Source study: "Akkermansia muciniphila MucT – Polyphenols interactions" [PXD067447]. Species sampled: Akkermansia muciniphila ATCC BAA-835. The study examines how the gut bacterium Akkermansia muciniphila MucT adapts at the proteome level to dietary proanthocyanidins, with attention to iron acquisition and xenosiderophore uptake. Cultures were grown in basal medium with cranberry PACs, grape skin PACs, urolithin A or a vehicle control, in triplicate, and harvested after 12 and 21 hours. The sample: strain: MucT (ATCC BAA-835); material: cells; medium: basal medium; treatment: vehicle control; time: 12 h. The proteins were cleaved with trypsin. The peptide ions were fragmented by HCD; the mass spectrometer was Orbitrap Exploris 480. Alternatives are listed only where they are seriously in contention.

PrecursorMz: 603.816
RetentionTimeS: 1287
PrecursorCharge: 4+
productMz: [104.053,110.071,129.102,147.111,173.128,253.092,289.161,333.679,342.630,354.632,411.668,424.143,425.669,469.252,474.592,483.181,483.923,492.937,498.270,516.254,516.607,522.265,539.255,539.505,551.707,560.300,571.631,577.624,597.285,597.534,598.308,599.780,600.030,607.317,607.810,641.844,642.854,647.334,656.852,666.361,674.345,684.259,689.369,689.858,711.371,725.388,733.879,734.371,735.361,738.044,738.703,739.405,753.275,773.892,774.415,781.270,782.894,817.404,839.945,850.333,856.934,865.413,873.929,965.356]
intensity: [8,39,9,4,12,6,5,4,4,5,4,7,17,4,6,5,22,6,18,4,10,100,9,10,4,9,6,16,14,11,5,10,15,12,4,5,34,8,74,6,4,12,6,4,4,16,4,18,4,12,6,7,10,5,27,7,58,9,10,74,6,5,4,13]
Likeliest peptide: SLKAEHLMDRPVVAMSSGEQVK
Posterior probability: 0.90
Mods: none
Formula: C102H174N30O33S2
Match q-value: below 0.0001
Organism: Akkermansia muciniphila
Labelled peaks: {"104.05": "imm. M", "110.07": "imm. H", "129.10": "y1-H2O", "147.11": "y1", "173.13": "a2", "333.68": "b6++", "492.94": "b13+++", "498.27": "int. PVVAM", "560.30": "y5", "607.32": "y12-H2O++", "607.81": "y12-NH3++", "647.33": "y6", "666.36": "b6", "689.37": "b12++", "734.37": "y7", "738.04": "y20+++", "774.42": "b14++", "817.40": "y15++", "839.95": "b15++", "865.41": "y8"}